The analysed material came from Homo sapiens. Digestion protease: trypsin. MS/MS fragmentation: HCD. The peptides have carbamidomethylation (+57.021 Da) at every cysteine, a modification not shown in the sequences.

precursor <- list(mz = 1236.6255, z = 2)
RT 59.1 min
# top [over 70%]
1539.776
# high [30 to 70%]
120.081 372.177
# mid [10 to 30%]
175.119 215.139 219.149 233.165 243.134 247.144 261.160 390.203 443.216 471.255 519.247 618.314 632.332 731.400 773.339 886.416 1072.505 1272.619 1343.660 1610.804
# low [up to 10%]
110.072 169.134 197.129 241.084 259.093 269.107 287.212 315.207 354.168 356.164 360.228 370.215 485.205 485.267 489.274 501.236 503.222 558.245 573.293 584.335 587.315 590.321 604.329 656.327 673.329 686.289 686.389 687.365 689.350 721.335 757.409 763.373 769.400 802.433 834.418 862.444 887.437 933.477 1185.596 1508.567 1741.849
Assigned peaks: 175.119 -> y1 +R, 443.216 -> y3 +MH, 558.245 -> y4 +D, 773.339 -> y6 +SQ, 886.416 -> y7 +L, 1072.505 -> y8 +W, 1185.596 -> y9 +I, 1272.619 -> y10 +S, 1343.660 -> y11 +A, 1539.776 -> y13 +PV, 1610.804 -> y14 +A, 1741.849 -> y15 +M, 247.144 -> b2 +VF, 360.228 -> b3 +L, 489.274 -> b4 +E, 618.314 -> b5 +E, 731.400 -> b6 +L, 862.444 -> b7 +M, 933.477 -> b8 +A, 471.255 -> b4-18, 219.149 -> a2, 590.321 -> a5, 169.134 -> int. PV-28, 197.129 -> int. PV, 215.139 -> int. LE-28, 233.165 -> int. FL-28, 241.084 -> int. EE-18, 243.134 -> int. LE, 259.093 -> int. EE, 261.160 -> int. FL, 269.107 -> int. MH, 354.168 -> int. LEE-18, 372.177 -> int. LEE, 390.203 -> int. FLE, 503.222 -> int. EELM, 519.247 -> int. FLEE, 110.072 -> imm. H, 120.081 -> imm. F
Candidates:
- VFLEELMAPVASIWLSQDMHR [high]
Modified residues: none; Molecular formula: C112H174N28O31S2; Monoisotopic mass: 2471.2341 Da; Precursor mass error: +0.9 ppm; Explained intensity: 83%; Bond coverage: 16 of 20; Organism: Homo sapiens; Measured neutral mass: 2471.236 Da; Residues whose order the peaks leave open: V1-F2, P9-V10, S16-Q17, M19-H20